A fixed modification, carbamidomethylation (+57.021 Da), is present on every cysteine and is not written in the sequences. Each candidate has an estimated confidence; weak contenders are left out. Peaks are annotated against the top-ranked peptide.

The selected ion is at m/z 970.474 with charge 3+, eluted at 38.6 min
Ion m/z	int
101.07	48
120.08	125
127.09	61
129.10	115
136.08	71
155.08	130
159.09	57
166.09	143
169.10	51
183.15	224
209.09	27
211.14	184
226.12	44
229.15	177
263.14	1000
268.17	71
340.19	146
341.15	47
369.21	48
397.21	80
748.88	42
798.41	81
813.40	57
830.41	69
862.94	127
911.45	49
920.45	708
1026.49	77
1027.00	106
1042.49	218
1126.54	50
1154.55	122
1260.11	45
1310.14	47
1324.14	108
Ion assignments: y2 = 263.14; b18++ = 920.45; int. PL-CO = 183.15; b10 = 1042.49; int. PL = 211.14; int. PLE = 340.19; y1 = 166.09; int. GP = 155.08; b17++ = 862.94; imm. F = 120.08; b23++ = 1154.55; b26++ = 1324.14; b20++ isotope = 1027.00; int. GPLE = 397.21; b20++ = 1026.49; int. GPL = 268.17; imm. Y = 136.08; b8 = 830.41; int. GP-CO = 127.09; b16++ = 813.40; b18-H2O++ = 911.45; imm. Q = 101.07; int. PDQ = 341.15; int. AGP = 226.12
Best match: SARGTPPYPN(deam)GRGELAVDPDQAGPLEPF [good, 90%]
PTMs: deamidation on N10
Formula: C128H193N35O43
Matched intensity: 84%
Bond coverage: 9 of 27
Precursor neutral mass: 2908.400 Da

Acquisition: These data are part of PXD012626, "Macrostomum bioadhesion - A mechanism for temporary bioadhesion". Organism of origin: Macrostomum lignano. The sample: strain: DV1; material: adhesive footprints. Proteolytic enzyme: chymotrypsin. Acquired on Q Exactive with HCD.